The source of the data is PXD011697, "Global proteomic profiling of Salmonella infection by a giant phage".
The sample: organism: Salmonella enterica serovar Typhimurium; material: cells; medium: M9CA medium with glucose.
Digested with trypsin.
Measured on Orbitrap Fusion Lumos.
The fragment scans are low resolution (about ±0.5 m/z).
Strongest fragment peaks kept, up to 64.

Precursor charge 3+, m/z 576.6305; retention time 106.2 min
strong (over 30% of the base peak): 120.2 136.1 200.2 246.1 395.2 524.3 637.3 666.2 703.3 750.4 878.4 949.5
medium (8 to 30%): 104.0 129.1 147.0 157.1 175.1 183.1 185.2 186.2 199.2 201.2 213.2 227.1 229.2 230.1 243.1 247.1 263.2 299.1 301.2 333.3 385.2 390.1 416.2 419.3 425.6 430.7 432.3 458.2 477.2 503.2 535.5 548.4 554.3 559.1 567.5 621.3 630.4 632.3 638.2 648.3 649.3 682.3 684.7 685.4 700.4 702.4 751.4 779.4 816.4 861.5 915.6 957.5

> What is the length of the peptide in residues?
It contains 15 residues.

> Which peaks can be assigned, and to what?
| m/z | ion |
|---|---|
| 175.1 | y1 |
| 395.2 | y3 |
| 524.3 | y4 |
| 637.3 | y5 |
| 750.4 | y6 |
| 878.4 | y7 |
| 949.5 | y8 |
| 230.1 | b2 |
| 301.2 | b3 |
| 503.2 | b5 |
| 666.2 | b6 |
| 779.4 | b7 |
| 390.1 | b7(2+) |
| 157.1 | y1-H2O |
| 861.5 | y7-NH3 |
| 648.3 | b6-H2O |
| 104.0 | imm(M) |
| 136.1 | imm(Y) |
| 638.2 | y5 13C |
| 751.4 | y6 13C |

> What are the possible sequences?
TQAMAYLAQLIEGYR
Reliability: high
Close rivals: nothing close

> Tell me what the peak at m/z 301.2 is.
The peak at m/z 301.2 belongs to b3, i.e. the first 3 residues (TQA), charge 1+.